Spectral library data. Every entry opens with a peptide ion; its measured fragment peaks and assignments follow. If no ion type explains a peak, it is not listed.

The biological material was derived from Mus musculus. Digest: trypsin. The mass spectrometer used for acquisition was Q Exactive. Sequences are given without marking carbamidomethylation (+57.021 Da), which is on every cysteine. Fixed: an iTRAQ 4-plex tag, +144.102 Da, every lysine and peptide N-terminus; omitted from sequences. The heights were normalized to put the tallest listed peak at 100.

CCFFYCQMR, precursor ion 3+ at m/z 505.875
	101.07 [3] "immonium Q"
	112.09 [2] "immonium R-NH3"
	120.08 [100] "immonium F"
	133.04 [8] "immonium C(cam)"
	136.08 [58] "immonium Y"
	145.11 [11] "intact tag"
	158.09 [11] "y1-NH3"
	175.12 [35] "y1"
	277.14 [6] "a1"
	289.10 [11] "internal CQ"
	289.13 [6] "y2-NH3"
	305.14 [16] "b1"
	306.16 [9] "y2"
	324.10 [5] "internal YC"
	417.19 [7] "y3-NH3"
	434.22 [19] "y3"
	437.18 [13] "a2"
	452.16 [4] "internal YCQ"
	465.17 [49] "b2"
	577.22 [8] "y4-NH3"
	584.24 [28] "a3"
	594.25 [55] "y4"
	612.24 [41] "b3"
	731.31 [13] "a4"
	740.28 [3] "y5-NH3"
	757.31 [44] "y5"
	759.31 [17] "b4"
	904.38 [6] "y6"
Confidence: 99%

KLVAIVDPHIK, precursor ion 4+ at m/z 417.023
	110.07 [37] "immonium H"
	145.11 [14] "intact tag"
	157.13 [9] "internal AI-CO"
	185.13 [4] "internal AI"
	185.16 [5] "internal LV-CO"
	207.12 [13] "internal PH-CO"
	209.16 [13] "b1²⁺"
	213.16 [3] "internal LV"
	223.15 [16] "internal HI-CO"
	235.12 [47] "internal PH"
	251.15 [7] "internal HI"
	265.70 [18] "b2²⁺"
	271.18 [87] "y3²⁺"
	291.21 [75] "y1"
	315.23 [48] "b3²⁺"
	319.71 [29] "y4²⁺"
	350.75 [72] "b4²⁺"
	404.30 [100] "y2"
	407.29 [13] "b5²⁺"
	502.40 [3] "a2"
	514.34 [7] "b7²⁺"
	530.39 [11] "b2"
	541.36 [19] "y3"
	601.46 [5] "a3"
	629.46 [16] "b3"
	638.41 [7] "y4"
	672.50 [3] "a4"
	700.50 [35] "b4"
	813.58 [7] "b5"
Confidence: 99%

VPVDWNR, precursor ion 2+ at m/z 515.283
	112.09 [4] "immonium R-NH3"
	145.11 [59] "intact tag"
	158.09 [13] "y1-NH3"
	159.09 [3] "immonium W"
	175.12 [43] "y1"
	216.18 [13] "a1"
	244.18 [11] "b1"
	272.14 [6] "y2-NH3"
	312.15 [11] "internal PVD"
	458.21 [5] "y3-NH3"
	475.24 [42] "y3"
	498.23 [3] "internal PVDW"
	555.33 [4] "b4"
	573.24 [3] "y4-NH3"
	590.27 [10] "y4"
	689.34 [8] "y5"
	769.36 [8] "y6-NH3"
	786.39 [100] "y6"
Confidence: 99%

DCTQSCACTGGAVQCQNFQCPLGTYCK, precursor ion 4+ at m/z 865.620
	120.08 [15] "immonium F"
	129.07 [10] "internal GA"
	133.04 [32] "immonium C(cam)"
	136.08 [23] "immonium Y"
	145.11 [30] "intact tag"
	198.09 [9] "internal QS-H2O"
	216.10 [8] "internal QS"
	228.13 [9] "internal VQ"
	232.14 [10] "a1"
	243.11 [10] "internal QN"
	260.14 [15] "b1"
	289.10 [22] "internal QC"
	291.21 [100] "y1"
	403.14 [8] "internal CQN"
	451.24 [41] "y2"
	503.20 [9] "b3-H2O"
	521.21 [17] "b3"
	614.31 [27] "y3"
	631.26 [9] "b4-H2O"
	649.27 [37] "b4"
	715.35 [16] "y4"
	718.29 [22] "b5-H2O"
	736.30 [17] "b5"
	754.36 [12] "y5-H2O"
	772.38 [51] "y5"
	878.32 [7] "b6-H2O"
	885.46 [12] "y6"
	896.34 [20] "b6"
	964.50 [15] "y7-H2O"
	967.37 [28] "b7"
	982.51 [73] "y7"
	1127.39 [9] "b8"
	1142.54 [19] "y8"
Confidence: 99%